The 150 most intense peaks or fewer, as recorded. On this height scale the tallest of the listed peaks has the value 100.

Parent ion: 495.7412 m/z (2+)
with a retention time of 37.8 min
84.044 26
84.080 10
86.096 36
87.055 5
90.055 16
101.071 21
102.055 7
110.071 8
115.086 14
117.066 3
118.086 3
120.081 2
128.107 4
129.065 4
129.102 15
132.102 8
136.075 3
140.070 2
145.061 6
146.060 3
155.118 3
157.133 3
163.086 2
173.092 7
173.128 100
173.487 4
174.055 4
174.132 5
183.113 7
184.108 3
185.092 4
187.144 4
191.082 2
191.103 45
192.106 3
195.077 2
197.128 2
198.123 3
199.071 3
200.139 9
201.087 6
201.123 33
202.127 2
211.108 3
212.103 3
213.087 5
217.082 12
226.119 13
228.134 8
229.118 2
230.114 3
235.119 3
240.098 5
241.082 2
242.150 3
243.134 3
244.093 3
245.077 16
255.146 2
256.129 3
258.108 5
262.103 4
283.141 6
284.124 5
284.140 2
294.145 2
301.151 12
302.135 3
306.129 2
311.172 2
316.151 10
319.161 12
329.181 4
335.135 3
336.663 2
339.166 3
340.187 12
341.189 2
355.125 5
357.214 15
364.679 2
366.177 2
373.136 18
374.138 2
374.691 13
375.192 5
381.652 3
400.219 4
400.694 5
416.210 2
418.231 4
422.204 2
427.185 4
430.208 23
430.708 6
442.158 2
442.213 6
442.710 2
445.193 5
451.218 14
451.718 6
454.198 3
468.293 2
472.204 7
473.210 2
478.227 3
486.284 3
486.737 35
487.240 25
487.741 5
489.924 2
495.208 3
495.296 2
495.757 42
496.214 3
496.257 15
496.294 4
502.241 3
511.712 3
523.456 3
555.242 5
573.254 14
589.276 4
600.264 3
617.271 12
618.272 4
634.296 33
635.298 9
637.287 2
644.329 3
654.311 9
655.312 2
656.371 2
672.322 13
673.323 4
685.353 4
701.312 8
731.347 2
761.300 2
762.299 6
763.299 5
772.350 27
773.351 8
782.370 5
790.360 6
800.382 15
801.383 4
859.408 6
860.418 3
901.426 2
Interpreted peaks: 84.044 imm E-H2O, 86.096 imm L/I, 90.055 y1, 101.071 imm Q, 102.055 imm E, 173.092 y2-H2O, 173.128 a2, 174.132 a2 M+1, 183.113 b2-H2O, 191.103 y2, 192.106 y2 M+1, 200.139 internal-QV-CO, 201.123 b2, 202.127 b2 M+1, 212.103 internal-QT-H2O, 217.082 internal-DE-CO, 228.134 internal-QV, 229.118 internal-ID, 230.114 internal-QT, 240.098 internal-EQ-H2O, 245.077 internal-DE, 258.108 internal-EQ, 301.151 y3-H2O, 302.135 y3-NH3, 311.172 internal-VQT-H2O, 316.151 b3, 319.161 y3, 329.181 internal-VQT, 355.125 internal-DEQ-H2O, 373.136 internal-DEQ, 374.138 internal-DEQ M+1, 400.219 y4-H2O, 418.231 y4, 427.185 b4-H2O, 445.193 b4, 472.204 internal-DEQV, 473.210 internal-DEQV M+1, 486.737 p-H2O 2+, 487.240 p-H2O 2+ M+1, 487.741 p-H2O 2+ M+2, 555.242 b5-H2O, 573.254 b5, 644.329 a6, 654.311 b6-H2O, 655.312 b6-H2O M+1, 672.322 b6, 673.323 b6 M+1, 772.350 y7-H2O, 773.351 y7-H2O M+1, 782.370 b7-H2O, 790.360 y7, 800.382 b7, 801.383 b7 M+1, 901.426 b8
Best candidate: SIDEQVQTA
Match confidence: confident
Modifications: none; Error: +1.3 ppm; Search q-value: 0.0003; Species: Homo sapiens; Order not shown by the fragments: S1-I2

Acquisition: The origin of the sample is Homo sapiens. Conditions of this sample: run type: fraction series; strain: SK-N-MC expressing HLA-A*02:01; material: cells; health: Ewing sarcoma; treatment: interferon gamma; dose: 100 IU/mL; time: 24 h; extract: HLA class I peptides (bb7.2 immunoprecipitation); fraction: 9. The peptides went into the measurement without being digested by a protease. Data were collected with HCD fragmentation on Orbitrap Fusion.